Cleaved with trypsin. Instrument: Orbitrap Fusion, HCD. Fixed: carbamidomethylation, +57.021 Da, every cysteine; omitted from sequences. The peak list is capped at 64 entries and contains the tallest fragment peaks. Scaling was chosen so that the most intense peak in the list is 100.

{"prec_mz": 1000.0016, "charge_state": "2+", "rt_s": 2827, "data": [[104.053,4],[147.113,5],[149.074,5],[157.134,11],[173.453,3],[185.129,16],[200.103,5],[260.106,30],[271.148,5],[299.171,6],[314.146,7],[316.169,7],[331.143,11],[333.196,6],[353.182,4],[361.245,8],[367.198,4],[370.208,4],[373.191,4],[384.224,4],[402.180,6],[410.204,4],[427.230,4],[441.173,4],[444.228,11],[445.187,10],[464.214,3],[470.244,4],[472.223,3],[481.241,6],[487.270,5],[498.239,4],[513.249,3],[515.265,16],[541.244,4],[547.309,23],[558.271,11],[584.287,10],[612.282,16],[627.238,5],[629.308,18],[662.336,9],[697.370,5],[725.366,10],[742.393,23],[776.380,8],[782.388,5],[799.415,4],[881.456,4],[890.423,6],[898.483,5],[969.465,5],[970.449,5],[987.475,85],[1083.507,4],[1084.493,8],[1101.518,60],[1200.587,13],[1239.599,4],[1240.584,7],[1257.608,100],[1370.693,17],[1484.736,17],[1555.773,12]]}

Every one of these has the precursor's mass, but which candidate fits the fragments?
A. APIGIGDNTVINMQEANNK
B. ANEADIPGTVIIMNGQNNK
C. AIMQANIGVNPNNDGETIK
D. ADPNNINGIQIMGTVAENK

AIMQANIGVNPNNDGETIK, listed as C. b and y ions matched to peaks: 1 for A, 1 for B, 21 for C and 1 for D.

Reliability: very high, 99%
Labelled peaks:
104.053,Imm-M
147.113,y1
157.134,a2
185.129,b2
200.103,QA internal
260.106,MQ internal
299.171,ANI internal
314.146,QAN internal
316.169,b3
331.143,MQA internal
361.245,y3
373.191,IMQ internal
384.224,NIGV internal
427.230,QANI internal
441.173,PNND internal
444.228,b4
445.187,MQAN internal
487.270,a5
498.239,b5-NH3
515.265,b5
547.309,y5
612.282,b6-NH3
627.238,PNNDGE internal
629.308,b6
662.336,y6
725.366,b7-NH3
742.393,b7
776.380,y7
782.388,b8-NH3
799.415,b8
881.456,b9-NH3
890.423,y8
898.483,b9
969.465,y9-H2O
970.449,y9-NH3
987.475,y9
1083.507,y10-H2O
1084.493,y10-NH3
1101.518,y10
1200.587,y11
1239.599,y12-H2O
1240.584,y12-NH3
1257.608,y12
1370.693,y13
1484.736,y14
1555.773,y15